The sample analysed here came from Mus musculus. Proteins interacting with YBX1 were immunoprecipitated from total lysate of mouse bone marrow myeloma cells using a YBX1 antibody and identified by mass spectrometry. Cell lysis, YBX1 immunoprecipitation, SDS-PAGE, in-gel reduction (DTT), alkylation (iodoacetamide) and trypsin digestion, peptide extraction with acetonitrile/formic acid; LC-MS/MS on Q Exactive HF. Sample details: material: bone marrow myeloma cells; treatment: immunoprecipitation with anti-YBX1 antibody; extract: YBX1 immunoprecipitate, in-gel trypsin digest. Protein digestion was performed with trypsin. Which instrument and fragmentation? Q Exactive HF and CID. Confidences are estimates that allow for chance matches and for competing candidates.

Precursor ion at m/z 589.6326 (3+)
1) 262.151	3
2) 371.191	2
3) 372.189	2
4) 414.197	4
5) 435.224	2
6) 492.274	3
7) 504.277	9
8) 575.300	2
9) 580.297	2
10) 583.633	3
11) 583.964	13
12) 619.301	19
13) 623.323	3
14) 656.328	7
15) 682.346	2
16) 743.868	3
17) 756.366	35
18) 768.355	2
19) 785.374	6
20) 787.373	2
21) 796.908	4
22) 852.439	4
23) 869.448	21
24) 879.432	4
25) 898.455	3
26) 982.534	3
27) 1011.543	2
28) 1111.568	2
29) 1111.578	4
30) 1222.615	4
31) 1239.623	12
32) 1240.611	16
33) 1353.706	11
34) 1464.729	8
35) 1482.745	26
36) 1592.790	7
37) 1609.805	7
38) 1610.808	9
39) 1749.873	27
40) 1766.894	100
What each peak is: 262.151 y(2) +SR; 504.277 y(4) +LE; 619.301 y(5) +D; 756.366 y(6) +H; 869.448 y(7) +L; 435.224 y(7)^2; 982.534 y(8) +I; 1111.578 y(9) +E; 1240.611 y(10) +E; 1353.706 y(11) +L; 1482.745 y(12) +E; 1610.808 y(13) +Q; 414.197 b(3) +[+27.9949]-KQE; 656.328 b(5) +LE; 785.374 b(6) +E; 898.455 b(7) +I; 1011.543 b(8) +L; 1592.790 b(13); 1222.615 y(10)-H2O; 1464.729 y(12)-H2O; 583.633 precursor-H2O^3; 583.964 precursor-NH3^3; 1766.894 precursor; 371.191 int(QEL)
Peptide call: [+27.9949]-KQELEEILHDLESR, 90%
PTMs: formylation on the N-terminus
Monoisotopic mass: 1765.8846 Da
Mass error: -4.9 ppm
Intensity explained: 80%
Cleavages seen: 12 of 13
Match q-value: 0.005
Source protein: Myosin-10 (Myh10, Q61879)
Location: 917-930
Species: Mus musculus
Measured neutral mass: 1765.876 Da